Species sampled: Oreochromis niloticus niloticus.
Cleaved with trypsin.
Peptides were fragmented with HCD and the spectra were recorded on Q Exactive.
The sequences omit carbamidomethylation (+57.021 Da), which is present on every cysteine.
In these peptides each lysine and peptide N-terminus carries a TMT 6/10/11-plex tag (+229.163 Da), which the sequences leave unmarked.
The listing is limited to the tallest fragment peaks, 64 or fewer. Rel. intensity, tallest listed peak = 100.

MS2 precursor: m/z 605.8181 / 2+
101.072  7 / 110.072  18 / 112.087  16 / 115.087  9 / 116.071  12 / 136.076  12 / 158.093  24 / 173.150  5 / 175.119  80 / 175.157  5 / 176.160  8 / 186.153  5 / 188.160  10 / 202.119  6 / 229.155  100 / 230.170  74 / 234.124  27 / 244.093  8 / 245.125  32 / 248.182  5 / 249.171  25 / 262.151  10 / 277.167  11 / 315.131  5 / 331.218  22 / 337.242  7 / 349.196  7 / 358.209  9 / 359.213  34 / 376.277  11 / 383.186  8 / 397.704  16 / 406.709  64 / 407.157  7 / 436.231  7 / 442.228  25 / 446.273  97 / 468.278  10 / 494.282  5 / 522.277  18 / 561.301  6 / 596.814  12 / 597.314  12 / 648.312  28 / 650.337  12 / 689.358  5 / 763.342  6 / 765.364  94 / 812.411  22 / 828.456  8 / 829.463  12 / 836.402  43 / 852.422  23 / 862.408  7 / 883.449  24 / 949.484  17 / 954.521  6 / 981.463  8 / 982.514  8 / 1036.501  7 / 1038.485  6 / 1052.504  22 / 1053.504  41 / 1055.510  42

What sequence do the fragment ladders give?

Precursor m/z 605.8181, charge 2+, neutral mass 1209.622 Da.

y fragments, read from the C-terminus, starting with one water and one proton (19.018):
y1 175.119: +156.101 = R
y2 262.151: +87.032 = S
y4 446.273: +184.122 = a gap that fits A + L/I (order open)
y5 561.301: +115.028 = D
y6 689.358: +128.057 = Q
y7 852.422: +163.064 = Y
What is left from the last y ion to MH+: 358.21 = E with the terminal +229.16

Start at 1.007 (a proton) and follow the b series from the N-terminus:
b1 359.213: +358.206 = E with the terminal +229.16
b2 522.277: +163.064 = Y
b3 650.337: +128.060 = Q
b4 765.364: +115.027 = D
b5 836.402: +71.038 = A
b6 949.484: +113.082 = L/I
Delta (MH+ - H2O - last b): 243.13 = a gap that fits R + S (order open)

EYQDALSR matches; calculated mass 1209.619 Da. The ladders do not distinguish L from I.

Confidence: 99%
Fragment ions:
  101.072 immonium Q
  112.087 immonium R-NH3
  136.076 immonium Y
  158.093 y1-NH3
  175.119 y1
  230.170 intact tag
  244.093 int. QD
  245.125 y2-NH3
  262.151 y2
  315.131 int. QDA
  331.218 a1
  358.209 y3-NH3
  359.213 b1
  407.157 int. YQD
  446.273 y4
  494.282 a2
  522.277 b2
  561.301 y5
  596.814 precursor-H2O²⁺
  597.314 precursor-H2O²⁺ isotope
  650.337 b3
  689.358 y6
  765.364 b4
  836.402 b5
  852.422 y7
  949.484 b6